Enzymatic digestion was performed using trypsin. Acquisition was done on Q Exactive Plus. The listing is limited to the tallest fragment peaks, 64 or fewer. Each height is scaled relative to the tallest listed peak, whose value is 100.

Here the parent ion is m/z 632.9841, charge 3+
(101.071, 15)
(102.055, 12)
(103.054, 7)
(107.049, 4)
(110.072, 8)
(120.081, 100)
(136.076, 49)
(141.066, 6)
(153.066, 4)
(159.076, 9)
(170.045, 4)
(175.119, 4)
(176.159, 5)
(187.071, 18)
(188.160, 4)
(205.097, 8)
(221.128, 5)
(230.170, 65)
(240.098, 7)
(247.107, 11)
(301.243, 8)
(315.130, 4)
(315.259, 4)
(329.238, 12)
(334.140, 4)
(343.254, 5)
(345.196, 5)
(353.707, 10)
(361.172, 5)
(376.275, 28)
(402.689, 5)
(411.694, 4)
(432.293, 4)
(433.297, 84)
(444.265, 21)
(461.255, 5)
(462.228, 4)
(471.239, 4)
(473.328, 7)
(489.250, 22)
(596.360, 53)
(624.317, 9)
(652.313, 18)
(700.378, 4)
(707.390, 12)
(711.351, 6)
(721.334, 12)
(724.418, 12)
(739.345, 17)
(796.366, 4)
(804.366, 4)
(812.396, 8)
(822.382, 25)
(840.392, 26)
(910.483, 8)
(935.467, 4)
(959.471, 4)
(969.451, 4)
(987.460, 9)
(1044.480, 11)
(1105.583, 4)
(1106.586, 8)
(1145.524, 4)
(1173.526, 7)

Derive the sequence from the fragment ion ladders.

The uncharged mass of the precursor at m/z 632.9841 (3+) is 1895.930 Da.

Reading the y ions from the C-terminus, with water plus a proton (19.018) as the start:
y1 376.275: +357.257 = K(+229.16)
y2 433.297: +57.022 = G
y3 596.360: +163.063 = Y
y4 724.418: +128.058 = Q
y(n) 910.483: +186.065 = a gap (could be W, or A + D, or E + G, in either order)
Gap from the last y ion to MH+: 986.45 = an unread stretch

For the b series, read from the N-terminus and start from a proton (1.007):
b1 345.196: +344.189 = D with the terminal +229.16
b3 489.250: +144.054 = a gap (could be G + S, in either order)
b4 652.313: +163.063 = Y
b5 739.345: +87.032 = S
b6 840.392: +101.047 = T
b7 987.460: +147.068 = F
b8 1044.480: +57.020 = G
b9 1173.526: +129.046 = E

These steps get as far as [+229.1629]-D{144.054}YSTFGEQYGK[+229.1629], leaving the gaps open.

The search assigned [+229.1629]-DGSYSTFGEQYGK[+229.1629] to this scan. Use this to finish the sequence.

144.054 Da is GS, whose residues add up to 144.053.
The whole peptide comes to 1895.931 Da, against 1895.930 measured.

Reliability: 99%
Peak annotations: 101.071 (imm. Q), 102.055 (imm. E), 120.081 (imm. F), 136.076 (imm. Y), 159.076 (internal-GE-CO), 187.071 (internal-GE), 205.097 (internal-FG), 230.170 (cleaved tag), 315.130 (internal-GEQ), 334.140 (internal-FGE), 345.196 (b1), 376.275 (y1), 433.297 (y2), 461.255 (a3), 471.239 (b3-H2O), 489.250 (b3), 596.360 (y3), 624.317 (a4), 652.313 (b4), 707.390 (y4-NH3), 711.351 (a5), 721.334 (b5-H2O), 724.418 (y4), 739.345 (b5), 812.396 (a6), 822.382 (b6-H2O), 840.392 (b6), 910.483 (y6), 959.471 (a7), 969.451 (b7-H2O), 987.460 (b7), 1044.480 (b8), 1145.524 (a9), 1173.526 (b9)